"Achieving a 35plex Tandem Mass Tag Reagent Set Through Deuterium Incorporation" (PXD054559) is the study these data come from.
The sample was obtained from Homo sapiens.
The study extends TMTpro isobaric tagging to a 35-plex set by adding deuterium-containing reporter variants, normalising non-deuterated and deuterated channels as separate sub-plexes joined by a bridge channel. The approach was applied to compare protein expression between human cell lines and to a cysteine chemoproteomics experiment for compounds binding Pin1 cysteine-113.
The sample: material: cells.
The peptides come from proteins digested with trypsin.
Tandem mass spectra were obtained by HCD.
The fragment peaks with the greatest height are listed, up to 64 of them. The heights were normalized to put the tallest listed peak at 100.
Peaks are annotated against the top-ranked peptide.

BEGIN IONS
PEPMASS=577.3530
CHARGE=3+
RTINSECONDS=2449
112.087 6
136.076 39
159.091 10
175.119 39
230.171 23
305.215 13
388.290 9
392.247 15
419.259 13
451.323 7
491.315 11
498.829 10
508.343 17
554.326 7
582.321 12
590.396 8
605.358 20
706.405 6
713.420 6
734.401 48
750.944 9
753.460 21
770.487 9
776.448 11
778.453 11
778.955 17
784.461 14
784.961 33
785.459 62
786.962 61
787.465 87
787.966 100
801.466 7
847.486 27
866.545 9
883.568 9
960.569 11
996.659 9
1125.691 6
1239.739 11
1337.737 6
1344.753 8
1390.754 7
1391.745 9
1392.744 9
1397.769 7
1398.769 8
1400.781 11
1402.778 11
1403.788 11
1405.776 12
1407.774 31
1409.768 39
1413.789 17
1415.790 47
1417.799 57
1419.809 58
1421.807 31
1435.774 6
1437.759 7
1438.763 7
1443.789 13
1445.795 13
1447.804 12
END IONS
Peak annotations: 175.119 (y1 +R) | 770.487 (y3 +YK[TMTpro]) | 883.568 (y4 +I) | 996.659 (y5 +L) | 498.829 (y5++) | 1125.691 (y6 +E) | 1239.739 (y7 +N) | 392.247 (b1 +[TMTpro]-S) | 491.315 (b2 +V) | 605.358 (b3 +N) | 734.401 (b4 +E) | 847.486 (b5 +L) | 960.569 (b6 +I) | 590.396 (y2-NH3) | 753.460 (y3-NH3) | 866.545 (y4-NH3) | 706.405 (a4) | 112.087 (immonium R-NH3) | 136.076 (immonium Y) | 305.215 (cleaved tag)
Candidates, best first:
1. [TMTpro]-SVNELIYK[TMTpro]R - high
Formula: C66[13C]14H134N16[15N]4O21
Theoretical neutral mass: 1729.0384 Da
Error: -0.7 ppm
Cleavages seen: 7 of 8
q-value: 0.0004
Protein match: Large ribosomal subunit protein uL30 (RPL7, P18124)
Position in protein: 149-157
Protein's organism: Homo sapiens
Stretches of unproven order: Y7-K8